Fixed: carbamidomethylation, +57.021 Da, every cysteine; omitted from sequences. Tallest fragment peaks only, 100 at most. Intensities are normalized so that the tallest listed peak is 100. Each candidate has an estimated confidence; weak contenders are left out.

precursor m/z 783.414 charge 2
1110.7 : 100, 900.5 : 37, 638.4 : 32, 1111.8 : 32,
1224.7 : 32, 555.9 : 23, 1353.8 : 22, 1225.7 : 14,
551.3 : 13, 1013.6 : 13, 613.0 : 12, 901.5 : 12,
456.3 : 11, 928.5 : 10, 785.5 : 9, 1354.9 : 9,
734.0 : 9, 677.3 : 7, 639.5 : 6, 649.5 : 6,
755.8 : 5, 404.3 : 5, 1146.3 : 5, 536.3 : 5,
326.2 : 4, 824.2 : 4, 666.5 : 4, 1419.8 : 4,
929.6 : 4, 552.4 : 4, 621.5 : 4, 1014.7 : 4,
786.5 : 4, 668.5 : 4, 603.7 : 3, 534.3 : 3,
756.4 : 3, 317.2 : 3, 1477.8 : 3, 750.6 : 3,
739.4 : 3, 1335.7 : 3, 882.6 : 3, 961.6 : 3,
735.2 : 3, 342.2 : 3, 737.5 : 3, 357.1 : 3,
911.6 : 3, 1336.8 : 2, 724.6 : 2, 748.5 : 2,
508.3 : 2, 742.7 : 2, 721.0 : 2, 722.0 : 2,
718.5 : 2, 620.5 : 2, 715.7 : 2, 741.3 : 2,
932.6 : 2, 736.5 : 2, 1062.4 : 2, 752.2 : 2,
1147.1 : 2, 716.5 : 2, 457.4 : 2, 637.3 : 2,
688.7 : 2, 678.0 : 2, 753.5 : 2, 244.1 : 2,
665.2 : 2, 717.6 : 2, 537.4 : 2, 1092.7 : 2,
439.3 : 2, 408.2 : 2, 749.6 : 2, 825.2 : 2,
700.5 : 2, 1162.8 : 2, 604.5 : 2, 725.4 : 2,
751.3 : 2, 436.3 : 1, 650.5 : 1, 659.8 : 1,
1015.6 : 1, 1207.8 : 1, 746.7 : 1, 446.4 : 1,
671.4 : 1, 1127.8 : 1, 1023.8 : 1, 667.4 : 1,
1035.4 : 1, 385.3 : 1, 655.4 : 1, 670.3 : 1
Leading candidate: VLENPLDFSFSGLK
Conf.: 99%
Other candidates: none in contention
Theoretical neutral mass: 1564.8137 Da; Matched intensity: 77%; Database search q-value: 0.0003; Protein: tRNA N6-adenosine threonylcarbamoyltransferase (tsaD, Q5ZZQ1); Position in protein: 202-215; Protein's organism: Mesomycoplasma hyopneumoniae
Assigned peaks: y3 (317.2); y4 (404.3); y5 (551.3); y6 (638.4); y7 (785.5); y8 (900.5); y9 (1013.6); y10 (1110.7); y10²⁺ (555.9); y11 (1224.7); y11²⁺ (613.0); y12 (1353.8); y13²⁺ (734.0); b3 (342.2); b4 (456.3); b6 (666.5); b8 (928.5); b13 (1419.8); y5-NH3 (534.3); y6-NH3 (621.5); y8-H2O (882.6); y12-H2O (1335.7); b5-NH3 (536.3); b6-NH3 (649.5); b8-NH3 (911.6); b4 iso1 (457.4); b5-NH3 iso1 (537.4); y5 iso1 (552.4); y6 iso1 (639.5); b6-NH3 iso1 (650.5); b6 iso1 (667.4); y7 iso1 (786.5); y8 iso1 (901.5); b8 iso1 (929.6); y9 iso1 (1014.7); y10 iso1 (1111.8); y11 iso1 (1225.7); y12-H2O iso1 (1336.8); y12 iso1 (1354.9)

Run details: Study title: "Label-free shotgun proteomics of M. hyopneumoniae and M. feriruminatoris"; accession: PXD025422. The study's record names Mesomycoplasma hyopneumoniae 232 and Mycoplasma feriruminatoris. Protease: trypsin. MS2 spectra: CID, acquired on LTQ Orbitrap Velos. Fragment tolerance: 0.5 m/z.